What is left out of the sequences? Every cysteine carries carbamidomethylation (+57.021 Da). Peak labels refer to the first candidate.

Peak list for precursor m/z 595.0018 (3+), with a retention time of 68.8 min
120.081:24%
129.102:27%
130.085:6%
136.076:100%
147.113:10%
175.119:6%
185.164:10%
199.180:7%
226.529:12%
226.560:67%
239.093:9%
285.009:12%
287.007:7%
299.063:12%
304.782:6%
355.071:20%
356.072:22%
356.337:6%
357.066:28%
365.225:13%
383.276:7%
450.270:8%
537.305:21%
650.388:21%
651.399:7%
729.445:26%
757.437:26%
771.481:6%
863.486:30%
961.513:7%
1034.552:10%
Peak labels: {"immonium F": 120.081, "y1-H2O": 129.102, "y1-NH3": 130.085, "immonium Y": 136.076, "y1": 147.113, "a2": 199.180, "b3": 383.276, "y4": 450.270, "y5": 537.305, "y6": 650.388, "a6": 729.445, "b6": 757.437, "y9": 863.486, "b9": 1034.552}
Top hit: LLRPNYYGGVLSFGVK (secure, 99%)
Modified residues: none | Molecular formula: C85H131N21O21 | Calculated mass: 1781.9828 Da | Intensity explained: 56% | Bonds covered: 8 of 15 | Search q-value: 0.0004 | Precursor neutral mass: 1781.984 Da | Residues the ladder does not order: L1-R3, P4-Y6, F13-V15

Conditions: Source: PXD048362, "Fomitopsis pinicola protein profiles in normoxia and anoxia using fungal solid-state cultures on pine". Organism(s): Fomitopsis pinicola. Proteolytic enzyme: trypsin. Instrument of acquisition: Orbitrap Exploris 480.